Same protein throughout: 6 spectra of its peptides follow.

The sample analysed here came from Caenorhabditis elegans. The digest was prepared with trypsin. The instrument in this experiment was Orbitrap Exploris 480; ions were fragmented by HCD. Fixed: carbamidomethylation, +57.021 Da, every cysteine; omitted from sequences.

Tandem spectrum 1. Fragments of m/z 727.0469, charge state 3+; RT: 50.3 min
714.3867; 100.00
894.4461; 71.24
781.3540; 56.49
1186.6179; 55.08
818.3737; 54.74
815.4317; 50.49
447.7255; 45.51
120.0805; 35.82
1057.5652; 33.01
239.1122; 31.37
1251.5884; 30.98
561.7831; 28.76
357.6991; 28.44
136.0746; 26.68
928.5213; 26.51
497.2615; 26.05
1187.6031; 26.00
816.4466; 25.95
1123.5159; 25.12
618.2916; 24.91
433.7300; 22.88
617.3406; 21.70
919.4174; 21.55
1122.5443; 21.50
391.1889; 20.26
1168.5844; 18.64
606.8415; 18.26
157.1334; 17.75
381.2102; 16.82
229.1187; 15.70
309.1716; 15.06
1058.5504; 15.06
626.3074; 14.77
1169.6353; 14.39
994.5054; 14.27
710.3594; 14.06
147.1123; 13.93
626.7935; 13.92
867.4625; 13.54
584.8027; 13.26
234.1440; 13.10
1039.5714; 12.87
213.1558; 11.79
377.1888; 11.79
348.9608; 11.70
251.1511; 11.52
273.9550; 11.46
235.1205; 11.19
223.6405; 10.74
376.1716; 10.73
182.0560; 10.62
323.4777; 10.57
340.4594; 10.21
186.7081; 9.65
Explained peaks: y6 714.3867; b7 894.4461; b6 781.3540; y10 1186.6179; y7 815.4317; b7++ 447.7255; Imm-F 120.0805; y9 1057.5652; b2 239.1122; b10 1251.5884; b9++ 561.7831; y6++ 357.6991; Imm-Y 136.0746; y8 928.5213; b8++ 497.2615; b5 618.2916; y5 617.3406; b9 1122.5443; b6++ 391.1889; y10-H2O 1168.5844; y3 381.2102; int(VE) 229.1187; y5++ 309.1716; b10++ 626.3074; y1 147.1123; y10-H2O++ 584.8027; y2 234.1440; y9-H2O 1039.5714; int(HL) 251.1511; int(PH) 235.1205; b3 376.1716
Proposed sequence: THHLEYLVEELTPHVFSK (confidence 99%)

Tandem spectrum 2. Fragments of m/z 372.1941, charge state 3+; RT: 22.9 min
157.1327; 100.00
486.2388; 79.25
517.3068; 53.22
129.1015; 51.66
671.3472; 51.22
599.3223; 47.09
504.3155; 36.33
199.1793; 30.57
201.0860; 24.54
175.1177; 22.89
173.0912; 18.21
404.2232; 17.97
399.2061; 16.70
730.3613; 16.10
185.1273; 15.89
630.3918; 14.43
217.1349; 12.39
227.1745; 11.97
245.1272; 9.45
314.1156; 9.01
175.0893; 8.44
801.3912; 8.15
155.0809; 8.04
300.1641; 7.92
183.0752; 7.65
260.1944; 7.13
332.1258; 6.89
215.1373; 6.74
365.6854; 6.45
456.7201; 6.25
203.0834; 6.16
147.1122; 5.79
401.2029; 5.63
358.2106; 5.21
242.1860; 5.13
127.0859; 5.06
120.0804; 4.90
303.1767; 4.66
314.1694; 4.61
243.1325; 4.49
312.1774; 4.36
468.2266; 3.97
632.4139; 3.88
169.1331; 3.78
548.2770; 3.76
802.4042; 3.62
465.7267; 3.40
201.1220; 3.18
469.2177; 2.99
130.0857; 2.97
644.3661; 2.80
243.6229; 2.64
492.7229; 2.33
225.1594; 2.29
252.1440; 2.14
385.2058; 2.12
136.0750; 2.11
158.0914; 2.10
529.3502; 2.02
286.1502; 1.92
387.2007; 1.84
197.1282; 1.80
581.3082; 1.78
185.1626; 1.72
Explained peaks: a2 157.1327; y4 486.2388; y5 599.3223; int(EA) 201.0860; y1 175.1177; int(EA-CO) 173.0912; y3 399.2061; y6 730.3613; b2 185.1273; int(EAM-H2O) 314.1156; int(AM-CO) 175.0893; y7 801.3912; y5++ 300.1641; int(EA-H2O) 183.0752; int(EAM) 332.1258; int(IE-CO) 215.1373; y6++ 365.6854; y8-H2O++ 456.7201; int(AM) 203.0834; y7++ 401.2029; b3 314.1694; int(IE) 243.1325; y2 312.1774; y4-H2O 468.2266; y8++ 465.7267; int(IS) 201.1220; y4-NH3 469.2177; y4++ 243.6229; b4 385.2058; y1-NH3 158.0914; y5-H2O 581.3082
Proposed sequence: AIEAMISSHR (confidence 99%)

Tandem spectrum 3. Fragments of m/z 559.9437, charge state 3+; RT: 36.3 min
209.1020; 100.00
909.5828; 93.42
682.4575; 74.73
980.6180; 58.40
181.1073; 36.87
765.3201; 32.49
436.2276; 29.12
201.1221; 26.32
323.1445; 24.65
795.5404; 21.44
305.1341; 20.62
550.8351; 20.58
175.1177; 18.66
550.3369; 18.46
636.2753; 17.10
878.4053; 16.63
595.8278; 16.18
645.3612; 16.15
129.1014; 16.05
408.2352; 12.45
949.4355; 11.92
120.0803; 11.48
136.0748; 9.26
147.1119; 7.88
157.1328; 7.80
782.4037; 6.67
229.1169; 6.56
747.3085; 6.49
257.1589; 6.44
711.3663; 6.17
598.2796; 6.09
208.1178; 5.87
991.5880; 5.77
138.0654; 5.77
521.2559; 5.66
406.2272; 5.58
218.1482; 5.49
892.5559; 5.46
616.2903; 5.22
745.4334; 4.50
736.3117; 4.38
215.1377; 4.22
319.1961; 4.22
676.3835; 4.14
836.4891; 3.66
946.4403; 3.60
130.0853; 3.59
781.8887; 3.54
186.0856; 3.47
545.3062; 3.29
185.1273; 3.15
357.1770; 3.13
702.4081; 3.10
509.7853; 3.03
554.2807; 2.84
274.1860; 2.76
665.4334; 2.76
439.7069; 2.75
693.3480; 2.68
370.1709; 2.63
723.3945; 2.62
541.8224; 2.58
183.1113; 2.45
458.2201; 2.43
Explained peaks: y7 765.3201; a2 201.1221; y6 636.2753; y8 878.4053; y1-H2O 129.1014; y9 949.4355; y1 147.1119; b8-H2O 782.4037; b2 229.1169; y7-H2O 747.3085; b7-H2O 711.3663; b6-H2O 598.2796; y5 521.2559; y4 406.2272; y2 218.1482; b6 616.2903; y3 319.1961; y1-NH3 130.0853; y15++ 781.8887; b3 357.1770; y8++ 439.7069; b4 458.2201
Proposed sequence: DLQTGTIALEDDSTAK (confidence 99%)

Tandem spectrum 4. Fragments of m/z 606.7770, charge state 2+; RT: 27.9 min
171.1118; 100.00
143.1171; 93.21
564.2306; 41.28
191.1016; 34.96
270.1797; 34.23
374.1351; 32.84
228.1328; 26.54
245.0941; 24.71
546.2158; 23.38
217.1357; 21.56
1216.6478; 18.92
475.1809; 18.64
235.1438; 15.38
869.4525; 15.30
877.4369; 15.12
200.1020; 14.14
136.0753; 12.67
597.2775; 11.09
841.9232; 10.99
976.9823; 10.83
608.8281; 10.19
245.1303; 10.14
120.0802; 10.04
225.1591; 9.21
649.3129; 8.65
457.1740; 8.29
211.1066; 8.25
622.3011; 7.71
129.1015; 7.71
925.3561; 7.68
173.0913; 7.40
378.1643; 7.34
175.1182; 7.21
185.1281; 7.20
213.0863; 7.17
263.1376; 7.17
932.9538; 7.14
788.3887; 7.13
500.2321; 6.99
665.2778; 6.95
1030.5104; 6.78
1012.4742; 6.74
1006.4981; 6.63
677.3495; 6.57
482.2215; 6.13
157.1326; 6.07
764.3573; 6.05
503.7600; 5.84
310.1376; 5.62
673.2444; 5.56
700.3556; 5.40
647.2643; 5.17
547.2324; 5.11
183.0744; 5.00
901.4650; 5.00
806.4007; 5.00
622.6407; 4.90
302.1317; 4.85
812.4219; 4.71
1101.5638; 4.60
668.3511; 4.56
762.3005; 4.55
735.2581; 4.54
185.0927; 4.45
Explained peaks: b2 171.1118; a2 143.1171; y5 564.2306; y2 191.1016; b3 270.1797; int(PM[+15.9949]E) 374.1351; int(PM[+15.9949]) 245.0941; y5-H2O 546.2158; int(TPM[+15.9949]E) 475.1809; int(VY-CO) 235.1438; Imm-Y 136.0753; b6 649.3129; y8-H2O 925.3561; y2-H2O 173.0913; int(VYD) 378.1643; int(VY) 263.1376; y5-CH4SO 500.2321; y6 665.2778; y6-H2O 647.2643; y3-H2O 302.1317; y7-H2O 762.3005
Proposed sequence: AVVYDTPM[+15.9949]ETA (confidence 99%)

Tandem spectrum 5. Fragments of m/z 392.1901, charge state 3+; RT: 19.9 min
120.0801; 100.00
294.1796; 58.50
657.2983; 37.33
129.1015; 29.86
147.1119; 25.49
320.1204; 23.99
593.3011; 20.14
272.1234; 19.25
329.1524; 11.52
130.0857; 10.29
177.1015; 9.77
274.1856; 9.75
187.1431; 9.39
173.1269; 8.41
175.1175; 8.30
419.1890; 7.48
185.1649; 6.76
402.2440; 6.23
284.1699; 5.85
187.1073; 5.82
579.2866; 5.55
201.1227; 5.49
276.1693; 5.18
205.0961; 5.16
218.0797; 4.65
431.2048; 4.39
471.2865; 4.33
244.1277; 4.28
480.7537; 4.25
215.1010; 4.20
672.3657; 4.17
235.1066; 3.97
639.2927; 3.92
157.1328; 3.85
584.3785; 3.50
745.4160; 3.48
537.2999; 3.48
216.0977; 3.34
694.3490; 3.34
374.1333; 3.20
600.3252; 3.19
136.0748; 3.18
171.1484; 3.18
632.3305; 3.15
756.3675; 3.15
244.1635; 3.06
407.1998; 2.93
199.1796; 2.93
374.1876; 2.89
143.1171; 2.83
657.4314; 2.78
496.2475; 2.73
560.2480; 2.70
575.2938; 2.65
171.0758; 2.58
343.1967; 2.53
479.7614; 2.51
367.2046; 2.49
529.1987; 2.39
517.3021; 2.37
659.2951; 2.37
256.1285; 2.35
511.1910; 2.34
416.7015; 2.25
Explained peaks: Imm-F 120.0801; y5 657.2983; y1-H2O 129.1015; y1 147.1119; b3 320.1204; y5-CH4SO 593.3011; int(GDV) 272.1234; y5++ 329.1524; y1-NH3 130.0857; a2 177.1015; b4 419.1890; y2 284.1699; int(DV-CO) 187.1073; b2 205.0961; y3 431.2048; int(DV) 215.1010; y5-H2O 639.2927; int(PEM[+15.9949]) 374.1333; y6 756.3675; y4-CH4SO 496.2475; y4 560.2480; y3-CH4SO 367.2046; int(PEM[+15.9949]H) 511.1910
Proposed sequence: FGDVVPEM[+15.9949]HK (confidence 99%)

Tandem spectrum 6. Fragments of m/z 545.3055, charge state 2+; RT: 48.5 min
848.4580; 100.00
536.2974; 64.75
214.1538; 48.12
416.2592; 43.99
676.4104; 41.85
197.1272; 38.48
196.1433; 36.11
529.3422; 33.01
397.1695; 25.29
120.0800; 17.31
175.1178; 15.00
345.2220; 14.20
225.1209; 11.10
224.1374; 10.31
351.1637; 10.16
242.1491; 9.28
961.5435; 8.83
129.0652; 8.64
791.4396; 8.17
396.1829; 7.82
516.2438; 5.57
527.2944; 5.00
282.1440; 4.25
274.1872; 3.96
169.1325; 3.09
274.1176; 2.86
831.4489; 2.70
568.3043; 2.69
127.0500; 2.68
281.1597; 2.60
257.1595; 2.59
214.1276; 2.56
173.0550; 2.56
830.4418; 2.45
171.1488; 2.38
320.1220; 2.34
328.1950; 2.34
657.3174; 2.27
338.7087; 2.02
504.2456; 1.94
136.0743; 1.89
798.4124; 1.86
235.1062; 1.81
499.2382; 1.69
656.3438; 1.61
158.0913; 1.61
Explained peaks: y8 848.4580; prec-H2O++ 536.2974; a2 214.1538; y4 416.2592; y6 676.4104; y5 529.3422; b4-NH3 397.1695; Imm-F 120.0800; y1 175.1178; y3 345.2220; b2-NH3 225.1209; b2-H2O 224.1374; b2 242.1491; y9 961.5435; y7 791.4396; b4-H2O 396.1829; b3-NH3 282.1440; y2 274.1872; b3-H2O 281.1597; y2-NH3 257.1595; int(GD) 173.0550; y8-H2O 830.4418; int(GDF) 320.1220; y3-NH3 328.1950; b6-NH3 657.3174; y6++ 338.7087; b8-H2O 798.4124; y1-NH3 158.0913
Proposed sequence: QIGDFLAAVR (confidence 99%)

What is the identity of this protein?
Cullin-associated NEDD8-dissociated protein 1 (cand-1, G5ED41).

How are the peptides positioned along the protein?
DLQTGTIALEDDSTAK (31-46), THHLEYLVEELTPHVFSK (81-98), FGDVVPEMHK (165-174), AIEAMISSHR (362-371), QIGDFLAAVR (1047-1056), AVVYDTPMETA (1264-1274).

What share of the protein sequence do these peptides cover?
Coverage: 75 of 1274 residues, 6%.